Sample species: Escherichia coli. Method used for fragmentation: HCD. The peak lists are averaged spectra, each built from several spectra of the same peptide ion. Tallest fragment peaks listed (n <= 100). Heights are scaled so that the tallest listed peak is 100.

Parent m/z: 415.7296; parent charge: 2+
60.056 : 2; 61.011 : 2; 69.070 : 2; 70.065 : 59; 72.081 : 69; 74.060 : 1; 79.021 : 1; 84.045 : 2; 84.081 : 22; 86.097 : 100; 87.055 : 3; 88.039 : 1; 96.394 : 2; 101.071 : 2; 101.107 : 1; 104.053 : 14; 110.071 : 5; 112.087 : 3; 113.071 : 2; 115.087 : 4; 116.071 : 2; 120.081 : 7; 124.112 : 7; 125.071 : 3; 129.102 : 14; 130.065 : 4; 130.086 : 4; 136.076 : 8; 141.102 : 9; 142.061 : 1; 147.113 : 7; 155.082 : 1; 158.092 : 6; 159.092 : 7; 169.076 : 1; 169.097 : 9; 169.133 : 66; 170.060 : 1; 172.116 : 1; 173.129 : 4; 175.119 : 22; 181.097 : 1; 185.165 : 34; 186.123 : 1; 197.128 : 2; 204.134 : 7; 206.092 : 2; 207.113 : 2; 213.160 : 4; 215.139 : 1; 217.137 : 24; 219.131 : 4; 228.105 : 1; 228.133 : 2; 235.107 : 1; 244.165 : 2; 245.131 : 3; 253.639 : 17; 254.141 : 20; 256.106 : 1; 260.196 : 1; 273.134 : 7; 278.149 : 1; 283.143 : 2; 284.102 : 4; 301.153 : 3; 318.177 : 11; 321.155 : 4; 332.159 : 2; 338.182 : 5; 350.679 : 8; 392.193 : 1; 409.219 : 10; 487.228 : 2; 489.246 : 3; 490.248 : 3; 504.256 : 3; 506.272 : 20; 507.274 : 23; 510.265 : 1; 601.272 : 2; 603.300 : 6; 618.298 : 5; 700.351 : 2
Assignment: VINWNGK
Match probability: 99%
Other contenders: none
PTMs: none | Molecular formula: C38H59N11O10 | Theoretical neutral mass: 829.4446 Da | Bonds covered: 5 of 6 | Source protein: Trimethylamine-N-oxide reductase 1 (torA, P33225) | Residues: 464-470 | Taxon: Escherichia coli | Order not shown by the fragments: V1-I2
Assigned peaks: 72.08 -> Imm-V | 84.08 -> Imm-K-NH3 | 86.10 -> Imm-L/I | 87.06 -> Imm-N | 101.11 -> Imm-K | 129.10 -> y1-H2O | 130.09 -> y1-NH3 | 147.11 -> y1 | 159.09 -> Imm-W | 185.17 -> a2 | 186.12 -> y2-H2O | 204.13 -> y2 | 213.16 -> b2 | 301.15 -> y3-NH3 | 318.18 -> y3 | 487.23 -> y4-NH3 | 504.26 -> y4 | 601.27 -> y5-NH3 | 618.30 -> y5